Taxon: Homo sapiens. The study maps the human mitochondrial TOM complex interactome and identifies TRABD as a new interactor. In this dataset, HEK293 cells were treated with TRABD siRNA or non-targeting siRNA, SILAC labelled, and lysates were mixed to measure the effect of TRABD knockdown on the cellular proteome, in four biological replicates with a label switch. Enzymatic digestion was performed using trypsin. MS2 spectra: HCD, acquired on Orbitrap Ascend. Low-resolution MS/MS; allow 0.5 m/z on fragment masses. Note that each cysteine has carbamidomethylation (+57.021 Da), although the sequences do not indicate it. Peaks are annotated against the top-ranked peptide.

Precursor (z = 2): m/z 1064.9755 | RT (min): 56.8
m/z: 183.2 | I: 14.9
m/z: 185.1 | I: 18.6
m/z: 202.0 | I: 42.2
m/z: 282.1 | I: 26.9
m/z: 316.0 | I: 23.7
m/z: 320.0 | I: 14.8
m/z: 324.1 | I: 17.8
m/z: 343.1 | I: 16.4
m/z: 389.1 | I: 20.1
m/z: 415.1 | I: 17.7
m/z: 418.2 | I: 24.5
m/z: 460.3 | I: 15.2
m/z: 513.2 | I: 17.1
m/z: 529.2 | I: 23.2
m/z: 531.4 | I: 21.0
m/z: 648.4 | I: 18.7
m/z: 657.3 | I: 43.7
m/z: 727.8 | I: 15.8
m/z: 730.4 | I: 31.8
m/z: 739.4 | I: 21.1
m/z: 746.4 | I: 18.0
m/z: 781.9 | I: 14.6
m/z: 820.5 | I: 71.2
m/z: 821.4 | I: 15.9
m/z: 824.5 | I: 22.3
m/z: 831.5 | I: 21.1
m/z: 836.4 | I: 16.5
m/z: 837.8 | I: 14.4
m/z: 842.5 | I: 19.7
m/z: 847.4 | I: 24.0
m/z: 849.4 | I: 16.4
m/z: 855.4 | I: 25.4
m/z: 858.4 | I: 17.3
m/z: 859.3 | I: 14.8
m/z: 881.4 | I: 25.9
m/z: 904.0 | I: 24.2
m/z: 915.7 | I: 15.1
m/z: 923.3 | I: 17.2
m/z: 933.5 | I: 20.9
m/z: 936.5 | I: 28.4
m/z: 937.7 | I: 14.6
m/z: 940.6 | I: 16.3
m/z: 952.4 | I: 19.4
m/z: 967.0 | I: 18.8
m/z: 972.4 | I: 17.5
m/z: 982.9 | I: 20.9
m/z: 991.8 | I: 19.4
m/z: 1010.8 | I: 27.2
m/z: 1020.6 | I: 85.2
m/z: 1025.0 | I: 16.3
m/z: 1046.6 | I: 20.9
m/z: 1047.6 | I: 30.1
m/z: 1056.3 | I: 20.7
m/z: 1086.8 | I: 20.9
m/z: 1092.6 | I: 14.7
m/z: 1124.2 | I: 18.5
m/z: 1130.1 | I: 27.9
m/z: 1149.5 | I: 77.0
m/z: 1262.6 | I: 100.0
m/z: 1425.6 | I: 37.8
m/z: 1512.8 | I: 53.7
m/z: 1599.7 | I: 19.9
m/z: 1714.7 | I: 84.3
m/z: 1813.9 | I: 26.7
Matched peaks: y2 +PR[Label:13C(6)15N(4)] (282.1), y4 +SC (529.2), y5 +Q (657.3), y6 +Y (820.5), y7 +L (933.5), y8 +S (1020.6), y9 +E (1149.5), y10 +L (1262.6), y11 +Y (1425.6), y12 +S (1512.8), y13 +S (1599.7), y14 +D (1714.7), y15 +V (1813.9), b2 +NS (202.0), b3 +N (316.0), b4 +V (415.1), b5-NH3 (513.2), b8-H2O (849.4), b10-NH3 (1092.6), y1 or b2-NH3 (185.1), parent-H2O²⁺ (1056.3), y6 iso1 (821.4)
Likeliest peptide: NSNVDSSYLESLYQSCPR[Label:13C(6)15N(4)]
Confidence: almost certain, 99%
Alternative assignments: none found
PTMs: a heavy SILAC label on R18
Molecular formula: C82[13C]6H135N21[15N]4O34S
Error: -2.0 ppm
Share of listed intensity explained: 51%
Bonds covered: 14 of 17
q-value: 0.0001
Taxon: Homo sapiens